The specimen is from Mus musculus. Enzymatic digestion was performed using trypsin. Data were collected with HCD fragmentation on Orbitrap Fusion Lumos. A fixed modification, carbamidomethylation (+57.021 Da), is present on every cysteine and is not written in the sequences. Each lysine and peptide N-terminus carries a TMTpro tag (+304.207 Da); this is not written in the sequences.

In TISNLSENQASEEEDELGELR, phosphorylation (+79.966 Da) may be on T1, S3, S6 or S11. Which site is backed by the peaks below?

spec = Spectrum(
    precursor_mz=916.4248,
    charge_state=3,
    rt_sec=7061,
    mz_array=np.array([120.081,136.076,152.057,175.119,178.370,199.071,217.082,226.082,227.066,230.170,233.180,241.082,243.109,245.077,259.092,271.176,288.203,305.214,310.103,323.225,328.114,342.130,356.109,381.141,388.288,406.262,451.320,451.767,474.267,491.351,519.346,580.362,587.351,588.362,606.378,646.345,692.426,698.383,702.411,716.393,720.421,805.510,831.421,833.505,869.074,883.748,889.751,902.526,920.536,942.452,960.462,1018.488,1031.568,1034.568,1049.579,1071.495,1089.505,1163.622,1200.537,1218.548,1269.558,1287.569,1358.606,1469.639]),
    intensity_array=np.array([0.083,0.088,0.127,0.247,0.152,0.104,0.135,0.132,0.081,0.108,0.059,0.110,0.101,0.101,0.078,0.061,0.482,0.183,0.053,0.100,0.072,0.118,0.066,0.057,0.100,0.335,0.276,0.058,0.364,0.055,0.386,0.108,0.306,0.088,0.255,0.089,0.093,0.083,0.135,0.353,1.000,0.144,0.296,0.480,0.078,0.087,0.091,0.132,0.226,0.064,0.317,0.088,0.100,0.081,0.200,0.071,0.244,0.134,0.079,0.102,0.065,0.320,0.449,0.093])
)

Ion(s) b6 at 920.536, b7 at 1049.579 and b8 at 1163.622: match for S11, no match for S6. The ions b3 at 606.378, b4 at 720.421 and b5 at 833.505 fit S11 and not S3. A fit to b2 at 519.346, b4 at 720.421 and b5 at 833.505 is obtained with S11 and not with T1. The site is S11, that is, TISNLSENQAS[+79.9663]EEEDELGELR.

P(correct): 0.99
Explained peaks:
  175.119 y1
  199.071 internal-SE-H2O
  217.082 internal-SE
  227.066 internal-ED-H2O
  241.082 internal-EE-H2O
  243.109 internal-NQ
  245.077 internal-ED
  259.092 internal-EE
  271.176 y2-NH3
  288.203 y2
  305.214 whole tag
  406.262 b1
  474.267 y4
  491.351 a2
  519.346 b2
  587.351 y5
  588.362 b3-H2O
  606.378 b3
  692.426 a4
  698.383 y6-H2O
  702.411 b4-H2O
  716.393 y6
  720.421 b4
  805.510 a5
  831.421 y7
  833.505 b5
  902.526 b6-H2O
  920.536 b6
  942.452 y8-H2O
  960.462 y8
  1031.568 b7-H2O
  1049.579 b7
  1071.495 y9-H2O
  1089.505 y9
  1163.622 b8
  1200.537 y10-H2O
  1218.548 y10
  1287.569 y11-H3PO4
  1358.606 y12-H3PO4